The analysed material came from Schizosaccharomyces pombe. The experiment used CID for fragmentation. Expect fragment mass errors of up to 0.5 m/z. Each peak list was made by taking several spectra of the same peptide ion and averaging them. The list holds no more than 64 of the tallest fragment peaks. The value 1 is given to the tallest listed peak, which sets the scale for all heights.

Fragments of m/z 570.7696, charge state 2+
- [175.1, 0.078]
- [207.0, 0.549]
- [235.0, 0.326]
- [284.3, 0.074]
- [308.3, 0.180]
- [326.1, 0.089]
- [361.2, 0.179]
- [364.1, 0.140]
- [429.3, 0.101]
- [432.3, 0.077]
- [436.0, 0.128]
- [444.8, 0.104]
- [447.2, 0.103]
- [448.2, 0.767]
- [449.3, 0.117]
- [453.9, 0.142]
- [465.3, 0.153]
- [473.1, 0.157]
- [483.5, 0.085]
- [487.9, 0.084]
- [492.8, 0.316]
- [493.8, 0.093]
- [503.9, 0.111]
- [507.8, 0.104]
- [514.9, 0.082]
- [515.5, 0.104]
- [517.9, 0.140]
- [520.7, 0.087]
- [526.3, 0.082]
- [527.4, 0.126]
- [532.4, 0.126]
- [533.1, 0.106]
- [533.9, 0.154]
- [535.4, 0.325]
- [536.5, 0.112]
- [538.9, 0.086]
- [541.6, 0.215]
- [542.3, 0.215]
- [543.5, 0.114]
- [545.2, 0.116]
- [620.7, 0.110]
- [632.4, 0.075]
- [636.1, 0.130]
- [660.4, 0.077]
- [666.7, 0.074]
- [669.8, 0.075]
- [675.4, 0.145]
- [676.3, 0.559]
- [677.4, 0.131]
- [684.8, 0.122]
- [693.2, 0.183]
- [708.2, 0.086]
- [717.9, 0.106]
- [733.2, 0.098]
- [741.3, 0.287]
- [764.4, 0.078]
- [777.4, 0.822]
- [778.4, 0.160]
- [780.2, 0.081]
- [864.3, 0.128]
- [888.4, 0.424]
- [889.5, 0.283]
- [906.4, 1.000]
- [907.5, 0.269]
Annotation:
175.1	y1+
361.2	y2+
448.2	y3+
676.3	y5+
777.4	y6+
906.4	y7+
453.9	y7++
527.4	y8++
235.0	b2+
364.1	b3+
465.3	b4+
693.2	b6+
545.2	y4-H2O+
447.2	b4-H2O+
207.0	a2+
449.3	y3+ iso1
677.4	y5+ iso1
778.4	y6+ iso1
907.5	y7+ iso1
Candidate peptides:
- SFETLDSWR	0.99
PTMs: none; Matched intensity: 50%; Cleavages seen: 7 of 8; Protein's organism: Schizosaccharomyces pombe; Residues the ladder does not order: L5-D6